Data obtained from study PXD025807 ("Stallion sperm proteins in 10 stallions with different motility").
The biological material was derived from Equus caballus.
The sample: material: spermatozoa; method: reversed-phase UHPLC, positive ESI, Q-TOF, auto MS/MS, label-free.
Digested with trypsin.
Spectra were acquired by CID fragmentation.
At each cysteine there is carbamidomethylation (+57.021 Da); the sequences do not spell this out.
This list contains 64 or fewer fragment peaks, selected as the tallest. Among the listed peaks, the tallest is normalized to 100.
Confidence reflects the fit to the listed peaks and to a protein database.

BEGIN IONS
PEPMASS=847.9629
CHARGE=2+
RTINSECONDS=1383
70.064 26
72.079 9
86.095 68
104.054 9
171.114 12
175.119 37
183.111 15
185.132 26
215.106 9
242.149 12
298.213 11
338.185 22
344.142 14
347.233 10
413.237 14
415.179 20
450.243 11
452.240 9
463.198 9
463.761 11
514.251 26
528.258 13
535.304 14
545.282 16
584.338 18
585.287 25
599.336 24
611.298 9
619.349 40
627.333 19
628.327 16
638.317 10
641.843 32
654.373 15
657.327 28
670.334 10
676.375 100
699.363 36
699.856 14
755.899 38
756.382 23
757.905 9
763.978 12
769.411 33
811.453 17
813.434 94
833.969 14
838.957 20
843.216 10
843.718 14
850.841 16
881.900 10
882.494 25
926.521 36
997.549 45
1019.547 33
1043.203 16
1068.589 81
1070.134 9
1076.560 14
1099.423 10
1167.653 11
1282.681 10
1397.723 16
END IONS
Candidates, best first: {"LALDDVAALHGPIAYR": "firm"}
Modified residues: none
Error: -2.3 ppm
Intensity explained: 70%
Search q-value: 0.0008
Protein's organism: Equus caballus
Observed mass: 1693.911 Da
Order not fixed by the main ion series: L1-A2, P12-A14
Fragment assignments: 70.06 = P immonium, 72.08 = V immonium, 86.10 = L/I immonium, 175.12 = y1, 185.13 = b2, 242.15 = int. VAA, 298.21 = b3, 338.19 = y2, 344.14 = int. LDD, 413.24 = b4, 415.18 = int. ALDD, 463.76 = y8(2+), 528.26 = b5, 584.34 = y11(2+), 599.34 = a6, 619.35 = y5, 627.33 = b6, 641.84 = y12(2+), 676.38 = y6, 699.36 = y13(2+), 755.90 = y14(2+), 769.41 = b8, 813.43 = y7, 838.96 = prec-H2O(2+), 882.49 = b9, 926.52 = y8, 997.55 = y9, 1019.55 = b10, 1068.59 = y10, 1076.56 = b11, 1167.65 = y11, 1282.68 = y12, 1397.72 = y13